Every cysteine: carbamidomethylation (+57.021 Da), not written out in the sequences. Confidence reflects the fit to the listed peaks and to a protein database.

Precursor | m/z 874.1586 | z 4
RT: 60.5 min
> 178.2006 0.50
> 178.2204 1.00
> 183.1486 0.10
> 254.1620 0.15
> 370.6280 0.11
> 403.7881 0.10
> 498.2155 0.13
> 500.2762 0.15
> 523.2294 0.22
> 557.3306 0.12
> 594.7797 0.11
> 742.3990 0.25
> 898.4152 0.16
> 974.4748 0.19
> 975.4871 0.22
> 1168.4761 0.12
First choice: RPHETGGYM(+15.99)LECVCLGNGKGEWTCKPIAEK
Est. probability: 0.60
Other contenders: another sequence or form (confidence 0.40)
Marked peaks:
m/z 523.2294: b(9)^2
m/z 974.4748: y(17)^2
m/z 898.4152: b(8)
m/z 254.1620: b(2)
m/z 557.3306: y(5)

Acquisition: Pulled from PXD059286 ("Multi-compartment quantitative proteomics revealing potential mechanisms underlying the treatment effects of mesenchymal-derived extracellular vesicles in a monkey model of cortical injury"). The biological material was derived from Macaca mulatta. Enzyme used for proteolysis: trypsin. Instrument and fragmentation method: Orbitrap Fusion Lumos, HCD.